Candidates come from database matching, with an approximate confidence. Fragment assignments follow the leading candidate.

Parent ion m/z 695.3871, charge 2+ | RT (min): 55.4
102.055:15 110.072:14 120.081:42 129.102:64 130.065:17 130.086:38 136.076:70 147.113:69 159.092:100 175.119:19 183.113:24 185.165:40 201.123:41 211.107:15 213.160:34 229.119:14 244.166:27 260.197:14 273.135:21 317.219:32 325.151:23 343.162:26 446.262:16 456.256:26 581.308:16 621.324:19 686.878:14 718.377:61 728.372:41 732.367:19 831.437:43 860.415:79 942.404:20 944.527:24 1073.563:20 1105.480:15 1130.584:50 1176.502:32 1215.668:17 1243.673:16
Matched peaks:
- y1+ +K, 147.113
- y2+ +I, 260.197
- y3+ +G, 317.219
- y4+ +E, 446.262
- b4+, 456.256
- b6+ +EF, 732.367
- b7+ +V, 831.437
- b8+ +I, 944.527
- b9+ +E, 1073.563
- b10+ +G, 1130.584
- b11+ +I, 1243.673
- y1-H2O+, 129.102
- y1-NH3+, 130.086
- y11-H2O+, 1215.668
- prec-NH3++, 686.878
- immonium E, 102.055
- immonium F, 120.081
Possible sequences:
1) RALDEFVIEGIK (confidence 0.90)
Modifications: none
Formula: C63H104N16O19
Theoretical neutral mass: 1388.7664 Da
Error: -4.8 ppm
Share of listed intensity explained: 40%
Bond coverage: 7 of 11
Observed mass: 1388.760 Da

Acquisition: Taxon: Maribacter sp. MAR_2009_72. Sample conditions: strain: MAR_2009_72 (DSM 29384); material: cells; medium: HaHa_100V with 0.3 g/L casamino acids; treatment: galactose; dose: 2 g/L; time: harvest at OD600 0.25. Digest: trypsin. Measured on Q Exactive HF (HCD).